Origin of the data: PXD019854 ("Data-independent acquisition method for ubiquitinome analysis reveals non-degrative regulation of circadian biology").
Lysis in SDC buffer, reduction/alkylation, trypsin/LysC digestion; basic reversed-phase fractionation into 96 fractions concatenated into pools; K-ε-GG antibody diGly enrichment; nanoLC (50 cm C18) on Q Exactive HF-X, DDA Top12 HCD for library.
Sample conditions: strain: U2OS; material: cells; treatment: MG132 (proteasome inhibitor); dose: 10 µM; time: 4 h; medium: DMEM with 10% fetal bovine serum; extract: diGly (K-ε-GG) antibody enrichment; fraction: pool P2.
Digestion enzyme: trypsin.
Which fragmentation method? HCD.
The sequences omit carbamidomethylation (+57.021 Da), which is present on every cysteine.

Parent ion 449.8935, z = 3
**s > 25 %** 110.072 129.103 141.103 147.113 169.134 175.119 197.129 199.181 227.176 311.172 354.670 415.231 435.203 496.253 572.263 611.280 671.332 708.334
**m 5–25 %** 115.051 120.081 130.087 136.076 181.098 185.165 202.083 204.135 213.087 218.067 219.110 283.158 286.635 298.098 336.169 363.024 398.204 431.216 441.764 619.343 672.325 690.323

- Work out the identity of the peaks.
  175.119 y1+ +R, 496.253 y4+ +SAY, 611.280 y5+ +D, 708.334 y6+ +P, 354.670 y6++, 197.129 b2+ +PV, 311.172 b3+ +N, 398.204 b4+ +S, 690.323 y6-H2O+, 169.134 a2+, 136.076 imm(Y)

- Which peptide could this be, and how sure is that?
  {"PVNSK(gg)PDSAYR": "confident"}